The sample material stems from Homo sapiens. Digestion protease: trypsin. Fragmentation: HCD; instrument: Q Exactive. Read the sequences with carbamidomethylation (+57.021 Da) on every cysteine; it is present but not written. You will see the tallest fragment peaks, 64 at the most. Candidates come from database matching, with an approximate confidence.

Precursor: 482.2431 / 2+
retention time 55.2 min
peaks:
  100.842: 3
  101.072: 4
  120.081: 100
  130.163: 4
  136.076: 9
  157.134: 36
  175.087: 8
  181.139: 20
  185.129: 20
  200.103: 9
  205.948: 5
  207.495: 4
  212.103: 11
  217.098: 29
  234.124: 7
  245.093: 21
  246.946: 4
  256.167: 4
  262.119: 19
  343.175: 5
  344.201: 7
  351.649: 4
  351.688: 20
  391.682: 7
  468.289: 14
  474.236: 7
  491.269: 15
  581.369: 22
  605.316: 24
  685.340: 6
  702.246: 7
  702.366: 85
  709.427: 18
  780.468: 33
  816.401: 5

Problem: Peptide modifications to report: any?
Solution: Yes, the following: a heavy SILAC label on R7.

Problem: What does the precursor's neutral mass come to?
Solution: Take the m/z, subtract 1.00728, multiply what remains by 2, and you get 962.472 Da.

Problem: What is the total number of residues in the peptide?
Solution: It has 7 residues.

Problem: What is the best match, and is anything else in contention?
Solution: FNPNFYR(+6.02), probability 0.99

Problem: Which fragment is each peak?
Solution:
- 181.139: y1
- 344.201: y2
- 491.269: y3
- 605.316: y4
- 702.366: y5
- 351.688: y5^2
- 816.401: y6
- 262.119: b2
- 474.236: y3-17
- 685.340: y5-17
- 343.175: y5-17^2
- 245.093: b2-17
- 234.124: a2
- 212.103: int. NP
- 120.081: imm(F)
- 136.076: imm(Y)